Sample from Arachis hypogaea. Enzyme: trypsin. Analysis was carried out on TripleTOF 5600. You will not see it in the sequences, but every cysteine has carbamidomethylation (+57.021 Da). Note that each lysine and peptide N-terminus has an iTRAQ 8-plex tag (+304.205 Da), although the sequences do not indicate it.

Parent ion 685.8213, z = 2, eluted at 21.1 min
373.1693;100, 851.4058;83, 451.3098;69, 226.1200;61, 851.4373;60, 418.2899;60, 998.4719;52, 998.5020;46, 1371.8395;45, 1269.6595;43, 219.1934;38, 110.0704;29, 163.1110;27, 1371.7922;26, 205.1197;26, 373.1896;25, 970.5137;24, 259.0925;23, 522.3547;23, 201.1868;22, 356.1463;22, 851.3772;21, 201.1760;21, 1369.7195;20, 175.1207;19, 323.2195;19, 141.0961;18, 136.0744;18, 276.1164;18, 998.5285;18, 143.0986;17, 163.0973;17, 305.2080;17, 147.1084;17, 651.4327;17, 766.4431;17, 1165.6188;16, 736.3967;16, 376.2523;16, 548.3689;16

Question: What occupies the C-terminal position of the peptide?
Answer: Glutamate, i.e. E.

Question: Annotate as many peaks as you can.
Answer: [(276.12, "y_2 +QE"), (373.17, "y_3 +P"), (418.29, "b_1 +I"), (736.40, "b_4 +SAC"), (851.44, "b_5 +D"), (998.50, "b_6 +F"), (259.09, "y_2-NH3"), (356.15, "y_3-NH3"), (548.37, "a_3")]

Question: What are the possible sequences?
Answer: ISACDFPQE
Conf.: confident, 99%